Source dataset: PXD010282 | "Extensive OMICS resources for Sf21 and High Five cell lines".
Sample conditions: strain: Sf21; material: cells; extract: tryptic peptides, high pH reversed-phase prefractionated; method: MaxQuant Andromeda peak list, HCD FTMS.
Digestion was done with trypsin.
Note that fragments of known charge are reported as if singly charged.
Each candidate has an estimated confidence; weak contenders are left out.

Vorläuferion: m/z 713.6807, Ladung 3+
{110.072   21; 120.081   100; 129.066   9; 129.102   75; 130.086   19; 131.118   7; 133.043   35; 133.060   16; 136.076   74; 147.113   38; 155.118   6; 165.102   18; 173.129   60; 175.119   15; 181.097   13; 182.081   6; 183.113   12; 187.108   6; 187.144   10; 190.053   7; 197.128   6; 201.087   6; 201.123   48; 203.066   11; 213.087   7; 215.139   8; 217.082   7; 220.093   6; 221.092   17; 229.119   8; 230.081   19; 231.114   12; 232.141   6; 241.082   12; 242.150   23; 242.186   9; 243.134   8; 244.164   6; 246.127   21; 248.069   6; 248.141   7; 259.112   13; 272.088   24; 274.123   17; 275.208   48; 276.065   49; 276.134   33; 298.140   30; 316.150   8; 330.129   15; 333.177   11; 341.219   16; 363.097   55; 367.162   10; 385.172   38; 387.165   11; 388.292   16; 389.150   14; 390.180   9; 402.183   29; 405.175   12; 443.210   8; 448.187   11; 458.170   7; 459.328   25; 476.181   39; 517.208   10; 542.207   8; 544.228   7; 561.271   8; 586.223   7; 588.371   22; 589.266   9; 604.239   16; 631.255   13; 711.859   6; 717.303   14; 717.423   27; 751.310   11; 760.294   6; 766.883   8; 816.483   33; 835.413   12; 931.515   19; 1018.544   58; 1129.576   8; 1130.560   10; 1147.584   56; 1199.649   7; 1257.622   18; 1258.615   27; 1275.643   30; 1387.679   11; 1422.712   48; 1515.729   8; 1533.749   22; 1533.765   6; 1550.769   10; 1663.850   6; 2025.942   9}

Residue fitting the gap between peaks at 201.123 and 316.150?
The observed gap, 115.027, agrees with the residue mass of aspartate (D), 115.027.

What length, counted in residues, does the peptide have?
18 residues.

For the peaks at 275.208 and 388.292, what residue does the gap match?
For a gap of 113.084, the match is leucine or isoleucine (L/I), with residue mass 113.084.

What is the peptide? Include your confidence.
ISDC(+57.02)LQFQESDVEEAIKK, high, 99%

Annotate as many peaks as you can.
  147.113 y1
  275.208 y2
  388.292 y3
  459.328 y4
  588.371 y5
  816.483 y7
  931.515 y8
  1018.544 y9
  1147.584 y10
  1275.643 y11
  1422.712 y12
  711.859 y12 2+
  1550.769 y13
  1663.850 y14
  2025.942 y17
  201.123 b2
  316.150 b3
  476.181 b4
  589.266 b5
  129.102 y1-H2O
  130.086 y1-NH3
  1129.576 y10-H2O
  1130.560 y10-NH3
  1257.622 y11-H2O
  1258.615 y11-NH3
  1533.749 y13-NH3
  766.883 y13-H2O 2+
  183.113 b2-H2O
  298.140 b3-H2O
  458.170 b4-H2O
  173.129 a2
  448.187 a4
  561.271 a5
  201.087 int EA
  203.066 int SD
  217.082 int ES
  229.119 int VE
  242.150 int LQ
  242.186 int IK
  246.127 int C(+57.02)L-CO
  248.069 int DC(+57.02)-CO
  248.141 int QF-CO
  274.123 int C(+57.02)L
  276.065 int DC(+57.02)
  276.134 int QF
  330.129 int EEA
  363.097 int SDC(+57.02)
  387.165 int FQE-H2O
  389.150 int DC(+57.02)L
  402.183 int C(+57.02)LQ
  405.175 int FQE
  443.210 int EEAI
  517.208 int DC(+57.02)LQ
  120.081 F immonium
  133.043 C(cam) immonium

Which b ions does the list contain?
b2, b3, b4 and b5.